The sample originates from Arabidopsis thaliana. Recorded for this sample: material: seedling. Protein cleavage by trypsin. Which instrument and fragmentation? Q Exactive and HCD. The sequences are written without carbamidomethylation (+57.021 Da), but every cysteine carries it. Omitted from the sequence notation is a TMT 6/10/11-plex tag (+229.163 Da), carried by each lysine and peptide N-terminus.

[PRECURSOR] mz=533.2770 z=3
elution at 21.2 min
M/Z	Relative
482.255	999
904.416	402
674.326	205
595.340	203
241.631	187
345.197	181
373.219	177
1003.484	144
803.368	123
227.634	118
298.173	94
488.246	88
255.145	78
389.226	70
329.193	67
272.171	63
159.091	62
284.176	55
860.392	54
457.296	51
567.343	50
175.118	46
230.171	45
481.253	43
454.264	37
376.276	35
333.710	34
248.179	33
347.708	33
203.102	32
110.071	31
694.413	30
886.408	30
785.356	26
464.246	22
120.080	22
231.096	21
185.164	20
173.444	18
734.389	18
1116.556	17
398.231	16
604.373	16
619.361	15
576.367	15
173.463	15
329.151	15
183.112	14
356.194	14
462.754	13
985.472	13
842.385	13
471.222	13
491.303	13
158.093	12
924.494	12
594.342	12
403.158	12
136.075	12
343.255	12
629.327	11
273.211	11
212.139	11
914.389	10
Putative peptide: N(deam)HIVTEWDTPR
How sure: 0.99
PTMs: deamidation on N1
Molecular formula: C68[13C]4H109N18[15N]O22
Monoisotopic mass: 1596.8099 Da
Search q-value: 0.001
Observed mass: 1596.809 Da
Ions assigned:
Imm-H	110.071
y1-NH3	158.093
Imm-W	159.091
y1	175.118
internal TE-CO	203.102
tag ion	230.171
internal TE	231.096
b2++	241.631
y2-NH3	255.145
y2	272.171
b3++	298.173
y5-NH3++	329.151
b1	345.197
b4++	347.708
y3-NH3	356.194
y3	373.219
b5-H2O++	389.226
b5++	398.231
internal WDT	403.158
a2	454.264
b6++	462.754
b2-H2O	464.246
y4-NH3	471.222
b2	482.255
y4	488.246
a3	567.343
b3	595.340
y5	674.326
b4	694.413
y6-H2O	785.356
y6	803.368
y7-H2O	886.408
y7	904.416
b6	924.494
y8-H2O	985.472
y8	1003.484